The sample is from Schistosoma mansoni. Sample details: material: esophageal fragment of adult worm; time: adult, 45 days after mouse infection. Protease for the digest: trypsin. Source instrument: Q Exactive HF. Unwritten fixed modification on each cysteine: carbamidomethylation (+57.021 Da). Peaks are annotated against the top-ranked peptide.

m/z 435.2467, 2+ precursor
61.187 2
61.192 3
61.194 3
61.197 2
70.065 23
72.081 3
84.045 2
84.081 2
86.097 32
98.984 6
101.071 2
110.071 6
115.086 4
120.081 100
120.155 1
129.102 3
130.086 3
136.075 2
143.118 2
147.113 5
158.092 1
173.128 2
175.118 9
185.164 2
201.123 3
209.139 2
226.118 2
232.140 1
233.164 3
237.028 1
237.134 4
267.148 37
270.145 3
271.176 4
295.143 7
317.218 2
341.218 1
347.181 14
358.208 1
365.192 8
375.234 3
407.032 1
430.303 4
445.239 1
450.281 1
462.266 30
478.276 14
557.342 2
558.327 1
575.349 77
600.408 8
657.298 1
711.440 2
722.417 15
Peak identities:
175.12 y1
375.23 y3
462.27 y4
575.35 y5
722.42 y6
295.14 b2
158.09 y1-NH3
271.18 y2-NH3
358.21 y3-NH3
445.24 y4-NH3
557.34 y5-H2O
558.33 y5-NH3
267.15 a2
173.13 int. LS-CO
201.12 int. LS
86.10 imm L/I
120.08 imm F
Sequence: FFLSSIR 99%
Chemical formula: C42H64N10O10; Theoretical neutral mass: 868.4807 Da; Precursor error: -2.1 ppm; Share of listed intensity explained: 69%; Cleavages seen: 5 of 6; Residues whose order the peaks leave open: S5-I6
Likely co-fragmented peptide: HVQLPQGILGIK/3 at m/z 434.93, with y1 147.11, b2 237.13, y3 317.22, b3 365.19, y4 430.30, b4 478.28, y6 600.41